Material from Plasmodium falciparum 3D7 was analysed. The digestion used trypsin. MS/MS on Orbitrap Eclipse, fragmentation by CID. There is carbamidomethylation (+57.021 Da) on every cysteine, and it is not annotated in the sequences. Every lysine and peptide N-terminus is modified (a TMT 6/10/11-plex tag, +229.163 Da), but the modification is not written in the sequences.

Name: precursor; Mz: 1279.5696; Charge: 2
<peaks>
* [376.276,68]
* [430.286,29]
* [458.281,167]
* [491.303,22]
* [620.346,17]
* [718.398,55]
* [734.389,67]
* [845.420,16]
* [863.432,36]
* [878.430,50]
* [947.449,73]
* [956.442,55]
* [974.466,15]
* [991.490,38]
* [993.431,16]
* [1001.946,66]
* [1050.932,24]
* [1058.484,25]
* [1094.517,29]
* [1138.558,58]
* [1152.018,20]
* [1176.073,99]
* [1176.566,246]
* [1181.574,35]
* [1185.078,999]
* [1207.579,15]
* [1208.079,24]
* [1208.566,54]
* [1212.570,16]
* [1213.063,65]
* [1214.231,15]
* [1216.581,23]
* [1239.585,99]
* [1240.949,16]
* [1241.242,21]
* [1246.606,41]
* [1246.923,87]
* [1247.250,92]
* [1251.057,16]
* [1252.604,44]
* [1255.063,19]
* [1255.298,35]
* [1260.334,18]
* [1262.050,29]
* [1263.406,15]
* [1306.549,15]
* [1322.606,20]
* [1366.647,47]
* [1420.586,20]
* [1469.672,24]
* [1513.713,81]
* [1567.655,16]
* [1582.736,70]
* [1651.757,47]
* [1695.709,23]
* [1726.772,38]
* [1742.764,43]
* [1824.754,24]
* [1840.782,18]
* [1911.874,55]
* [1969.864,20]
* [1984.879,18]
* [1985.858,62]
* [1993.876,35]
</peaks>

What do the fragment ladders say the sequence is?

With a charge of 2+, the precursor at m/z 1279.5696 amounts to 2557.125 Da as a neutral molecule.

From a start of water plus a proton (19.018), the y ions read from the C-terminal end:
y1 376.276: +357.258 = K(+229.16)
y2 491.303: +115.027 = D
y3 620.346: +129.043 = E
y4 734.389: +114.043 = N
y5 863.432: +129.043 = E
y6 991.490: +128.058 = Q
y7 1138.558: +147.068 = F
y8 1252.604: +114.046 = N
y9 1366.647: +114.043 = N
y10 1513.713: +147.066 = F
Step from the final y ion to the whole peptide (MH+): 1044.42 = residues not identified by this step

The b ions, taken from the N-terminus, build up from a proton (1.007):
b2 458.281: +457.274 = a gap, perhaps D + L/I, or E + V, or M + P, after taking off the terminal +229.16
b4 718.398: +260.117 = a gap, perhaps L/I + M(+15.99), or P + Y
b5 878.430: +160.032 = C(+57.02)
b(n) 1306.549: +428.119 = residues not identified by this step
b(n) 1420.586: +114.037 = N
b(n) 1567.655: +147.069 = F
b(n) 1695.709: +128.054 = Q
b(n) 1824.754: +129.045 = E

Joining the ladders at b 878.430 and y 1513.713: 167.00 = S(+79.97)

Reading, N- to C-terminus: <457.274><260.117>CS[+79.9663]FNNFQENEDK (unresolved stretches are given as masses).

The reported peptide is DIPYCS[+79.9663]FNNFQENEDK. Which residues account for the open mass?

[+229.1629]-DI accounts for the 457.274 gap (calc. 457.274).
PY accounts for the 260.117 gap (calc. 260.116).
Its calculated mass is 2557.124 Da, and the precursor gives 2557.125.

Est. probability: 0.99
Peak labels: y(1) = 376.276, y(2) = 491.303, y(3) = 620.346, y(4) = 734.389, y(5) = 863.432, y(6) = 991.490, y(7) = 1138.558, y(8) = 1252.604, y(9) = 1366.647, y(10) = 1513.713, y(14)²⁺ = 1050.932, b(2) = 458.281, b(4) = 718.398, b(5) = 878.430, b(8) = 1306.549, b(9) = 1420.586, b(10) = 1567.655, b(11) = 1695.709, b(12) = 1824.754, y(5)-H2O = 845.420, y(6)-NH3 = 974.466, y(11)-H3PO4 = 1582.736, y(12)-H3PO4 = 1742.764, y(14)-H3PO4²⁺ = 1001.946, y(15)-H3PO4²⁺ = 1058.484, b(6)-H3PO4 = 947.449, b(7)-H3PO4 = 1094.517, b(8)-H3PO4 = 1208.566, b(9)-H3PO4 = 1322.606, b(10)-H3PO4 = 1469.672, b(12)-H3PO4 = 1726.772, b(14)-H3PO4 = 1969.864, a(2) = 430.286